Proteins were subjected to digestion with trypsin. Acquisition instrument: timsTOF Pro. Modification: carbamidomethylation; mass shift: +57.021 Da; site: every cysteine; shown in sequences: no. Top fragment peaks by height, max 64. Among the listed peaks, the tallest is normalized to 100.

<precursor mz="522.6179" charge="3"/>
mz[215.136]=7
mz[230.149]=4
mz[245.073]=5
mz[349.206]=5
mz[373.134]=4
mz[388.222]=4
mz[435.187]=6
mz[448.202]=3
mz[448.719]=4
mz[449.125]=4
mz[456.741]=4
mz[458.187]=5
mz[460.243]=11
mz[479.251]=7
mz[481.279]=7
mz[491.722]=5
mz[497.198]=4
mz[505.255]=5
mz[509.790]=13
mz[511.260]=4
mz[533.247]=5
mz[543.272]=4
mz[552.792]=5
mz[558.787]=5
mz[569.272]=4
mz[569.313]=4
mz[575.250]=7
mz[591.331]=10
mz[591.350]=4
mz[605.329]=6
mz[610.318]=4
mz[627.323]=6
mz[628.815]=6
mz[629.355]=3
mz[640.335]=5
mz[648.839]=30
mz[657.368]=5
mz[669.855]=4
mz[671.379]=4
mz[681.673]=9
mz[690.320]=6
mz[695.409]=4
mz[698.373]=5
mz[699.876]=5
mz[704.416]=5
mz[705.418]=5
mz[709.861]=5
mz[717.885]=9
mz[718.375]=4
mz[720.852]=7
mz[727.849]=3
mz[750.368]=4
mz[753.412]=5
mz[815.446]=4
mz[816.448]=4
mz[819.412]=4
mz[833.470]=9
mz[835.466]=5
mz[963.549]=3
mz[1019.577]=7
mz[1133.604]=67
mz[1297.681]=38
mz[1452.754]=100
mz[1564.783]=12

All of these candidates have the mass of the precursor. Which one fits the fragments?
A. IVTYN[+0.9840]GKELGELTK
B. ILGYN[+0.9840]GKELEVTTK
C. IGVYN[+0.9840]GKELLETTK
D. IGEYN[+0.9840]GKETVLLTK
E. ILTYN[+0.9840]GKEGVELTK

C = IGVYN[+0.9840]GKELLETTK. b and y ions with a match: 1 for A, 2 for B, 10 for C, 2 for D and 1 for E.

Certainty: very high
Identified fragments:
y2-H2O: 230.149
y3: 349.206
internal GVYN[+0.9840]: 435.187
y4-H2O: 460.243
b9-H2O²⁺: 479.251
y8²⁺: 481.279
y9²⁺: 509.790
y10-NH3²⁺: 558.787
y5: 591.331
y11²⁺: 648.839
y12²⁺: 698.373
y6: 704.416
y13-H2O²⁺: 717.885
y13-NH3²⁺: 718.375
y7-H2O: 815.446
y7-H2O 13C: 816.448
y7: 833.470
y10: 1133.604
y13: 1452.754